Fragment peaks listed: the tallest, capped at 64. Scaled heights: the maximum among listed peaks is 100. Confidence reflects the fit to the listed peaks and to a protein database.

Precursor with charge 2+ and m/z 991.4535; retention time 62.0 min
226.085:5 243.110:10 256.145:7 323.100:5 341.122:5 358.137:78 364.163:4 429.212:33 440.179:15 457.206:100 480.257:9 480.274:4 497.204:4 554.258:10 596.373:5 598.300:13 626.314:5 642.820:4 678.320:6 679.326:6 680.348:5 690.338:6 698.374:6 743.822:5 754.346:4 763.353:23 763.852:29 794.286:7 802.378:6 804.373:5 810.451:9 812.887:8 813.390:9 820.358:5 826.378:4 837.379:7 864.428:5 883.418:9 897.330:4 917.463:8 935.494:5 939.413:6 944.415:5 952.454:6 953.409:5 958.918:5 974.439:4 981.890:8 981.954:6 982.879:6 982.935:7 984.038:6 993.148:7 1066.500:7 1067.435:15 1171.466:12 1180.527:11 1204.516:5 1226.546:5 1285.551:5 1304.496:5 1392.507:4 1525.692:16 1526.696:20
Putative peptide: NQDVPFTIDDNQDGTFR
How sure: 0.99
Close rivals: -
Mods: none
Formula: C84H124N24O32
Calculated monoisotopic mass: 1980.8813 Da
Precursor error: +5.6 ppm
Intensity explained: 63%
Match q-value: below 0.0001
Precursor neutral mass: 1980.892 Da
Residues the ladder does not order: N1-Q2, F6-T7, N11-D13, G14-R17
Assignments:
mz,ion
226.085,b2-NH3
243.110,b2
358.137,b3
429.212,a4
440.179,b4-NH3
457.206,b4
480.257,y4
554.258,b5
754.346,y13-H2O(2+)
763.353,y13(2+)
763.852,y13(2+) M+1
802.378,b7
804.373,y14-NH3(2+)
812.887,y14(2+)
813.390,y14(2+) M+1
820.358,y7-NH3
837.379,y7
982.935,p-NH3(2+)
1067.435,y9
1180.527,y10
1525.692,y13
1526.696,y13 M+1

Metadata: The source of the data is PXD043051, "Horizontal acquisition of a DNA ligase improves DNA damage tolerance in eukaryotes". Sample source (organism): Adineta vaga. Recorded for this sample: material: whole animal soluble protein extract. Protease: trypsin. Acquired on timsTOF Pro.